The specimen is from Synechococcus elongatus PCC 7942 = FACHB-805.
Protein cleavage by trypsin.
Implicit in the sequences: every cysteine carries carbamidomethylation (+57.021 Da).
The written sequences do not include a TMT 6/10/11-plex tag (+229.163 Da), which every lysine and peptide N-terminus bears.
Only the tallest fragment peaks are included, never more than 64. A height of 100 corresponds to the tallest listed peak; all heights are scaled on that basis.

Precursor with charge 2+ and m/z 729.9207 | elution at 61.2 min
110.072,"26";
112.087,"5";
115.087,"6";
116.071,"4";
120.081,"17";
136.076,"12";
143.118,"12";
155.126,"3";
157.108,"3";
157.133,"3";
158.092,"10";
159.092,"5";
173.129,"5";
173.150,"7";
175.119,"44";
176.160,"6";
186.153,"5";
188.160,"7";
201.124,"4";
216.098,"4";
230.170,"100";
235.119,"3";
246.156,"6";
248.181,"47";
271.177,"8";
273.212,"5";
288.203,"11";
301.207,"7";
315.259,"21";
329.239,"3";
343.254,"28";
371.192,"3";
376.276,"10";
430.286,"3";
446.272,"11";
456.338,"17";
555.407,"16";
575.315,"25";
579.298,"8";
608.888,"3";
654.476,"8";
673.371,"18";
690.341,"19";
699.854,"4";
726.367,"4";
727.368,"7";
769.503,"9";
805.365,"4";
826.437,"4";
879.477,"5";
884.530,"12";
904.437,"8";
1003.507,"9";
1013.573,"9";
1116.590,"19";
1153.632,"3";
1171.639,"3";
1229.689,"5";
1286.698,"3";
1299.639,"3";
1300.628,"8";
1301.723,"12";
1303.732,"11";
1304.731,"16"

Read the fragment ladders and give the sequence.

Given a precursor m/z of 729.9207 and a charge of 2+, the neutral mass equals 1457.827 Da.

y ions in order from the C-terminus, measured from water plus a proton (19.018):
y1 175.119: +156.101 = R
y2 288.203: +113.084 = L/I
y4 446.272: +158.069 = a gap that fits A + S, or G + T (order open)
y5 575.315: +129.043 = E
y6 690.341: +115.026 = D
y7 805.365: +115.024 = D
y8 904.437: +99.072 = V
y9 1003.507: +99.070 = V
y10 1116.590: +113.083 = L/I
MH+ minus the last y ion: 342.24 = L/I with the terminal +229.16

b ions, from the N-terminus, starting at a proton (1.007):
b1 343.254: +342.247 = L/I with the terminal +229.16
b2 456.338: +113.084 = L/I
b3 555.407: +99.069 = V
b4 654.476: +99.069 = V
b5 769.503: +115.027 = D
b6 884.530: +115.027 = D
b7 1013.573: +129.043 = E
b9 1171.639: +158.066 = a gap that fits A + S, or G + T (order open)
Step from the final b ion to the whole peptide (MH+ - H2O): 269.18 = a gap that fits L/I + R (order open)

Reading, N- to C-terminus: LLVVDDE<gap 158.066>LR (unresolved stretches are given as masses). L = Leu or Ile.

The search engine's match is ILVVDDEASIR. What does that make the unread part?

158.066: AS, 158.069 by calculation
Whole peptide: calculated 1457.829 Da, measured 1457.827.

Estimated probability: 0.99
Assigned peaks: y1 = 175.12, y2 = 288.20, y4 = 446.27, y5 = 575.32, y6 = 690.34, y7 = 805.37, y8 = 904.44, y9 = 1003.51, y10 = 1116.59, b1 = 343.25, b2 = 456.34, b3 = 555.41, b4 = 654.48, b5 = 769.50, b6 = 884.53, b7 = 1013.57, b9 = 1171.64, y1-H2O = 157.11, y1-NH3 = 158.09, y2-NH3 = 271.18, b9-H2O = 1153.63, a1 = 315.26, internal SI-CO = 173.13, internal SI = 201.12, imm R-NH3 = 112.09, tag ion = 230.17